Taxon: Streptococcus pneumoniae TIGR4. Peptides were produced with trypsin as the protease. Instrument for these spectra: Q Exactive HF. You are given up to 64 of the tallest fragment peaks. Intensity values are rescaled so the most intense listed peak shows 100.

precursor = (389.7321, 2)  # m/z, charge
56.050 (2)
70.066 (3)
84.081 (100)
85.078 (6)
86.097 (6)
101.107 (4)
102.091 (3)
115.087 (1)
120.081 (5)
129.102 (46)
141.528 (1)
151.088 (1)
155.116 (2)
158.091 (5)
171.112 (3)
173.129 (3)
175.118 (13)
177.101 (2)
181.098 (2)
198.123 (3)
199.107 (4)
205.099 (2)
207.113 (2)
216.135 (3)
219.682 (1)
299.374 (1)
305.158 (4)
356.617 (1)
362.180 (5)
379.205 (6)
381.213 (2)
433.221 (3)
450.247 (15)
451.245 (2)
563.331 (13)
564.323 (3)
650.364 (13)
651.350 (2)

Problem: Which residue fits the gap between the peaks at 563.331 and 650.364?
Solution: The separation is 87.033, consistent with serine (S) at residue mass 87.032.

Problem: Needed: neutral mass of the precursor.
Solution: Computed: 777.450 Da. Method: (m/z − 1.00728) × 2.

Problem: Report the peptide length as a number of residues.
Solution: Residues: 7.

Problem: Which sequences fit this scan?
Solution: KSIAGFR
Est. probability: 99%

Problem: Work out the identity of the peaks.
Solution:
K-17 immonium	84.081
L/I immonium	86.097
a1	101.107
F immonium	120.081
y1-17	158.091
y1	175.118
b2-18	198.123
b2-17	199.107
b2	216.135
y2-17	305.158
y3-17	362.180
y3	379.205
precursor-17^2	381.213
y4-17	433.221
y4	450.247
y5	563.331
y6	650.364

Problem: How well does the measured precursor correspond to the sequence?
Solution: The computed m/z is 389.7321; the error is therefore -0.1 ppm.

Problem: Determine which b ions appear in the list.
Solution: b2.